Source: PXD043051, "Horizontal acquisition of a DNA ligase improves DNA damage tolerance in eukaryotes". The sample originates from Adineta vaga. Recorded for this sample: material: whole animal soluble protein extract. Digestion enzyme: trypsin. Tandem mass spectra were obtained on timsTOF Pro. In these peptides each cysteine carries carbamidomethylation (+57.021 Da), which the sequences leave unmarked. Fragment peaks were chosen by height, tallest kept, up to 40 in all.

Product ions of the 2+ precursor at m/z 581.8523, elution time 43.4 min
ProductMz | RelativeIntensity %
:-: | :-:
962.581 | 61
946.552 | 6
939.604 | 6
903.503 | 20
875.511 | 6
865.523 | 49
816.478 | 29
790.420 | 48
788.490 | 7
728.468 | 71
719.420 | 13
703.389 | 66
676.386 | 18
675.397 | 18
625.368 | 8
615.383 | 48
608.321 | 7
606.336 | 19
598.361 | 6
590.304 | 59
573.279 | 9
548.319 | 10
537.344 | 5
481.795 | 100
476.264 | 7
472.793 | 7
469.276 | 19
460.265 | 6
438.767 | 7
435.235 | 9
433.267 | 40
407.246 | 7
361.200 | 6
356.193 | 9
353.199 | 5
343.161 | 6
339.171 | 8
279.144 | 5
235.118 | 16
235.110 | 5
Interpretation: SLPHLQNLIK, probability 0.99
Modified residues: none | Molecular formula: C53H91N15O14 | Intensity explained: 76%
Interpreted peaks:
internal PH: 235.118
internal LQN: 356.193
y7^2+: 433.267
b4: 435.235
internal LQNL: 469.276
internal PHLQ: 476.264
y8^2+: 481.795
b5: 548.319
internal PHLQN: 590.304
y5-17: 598.361
y5: 615.383
internal PHLQNL: 703.389
y6: 728.468
b7: 790.420
y7: 865.523
a8: 875.511
b8: 903.503
y8: 962.581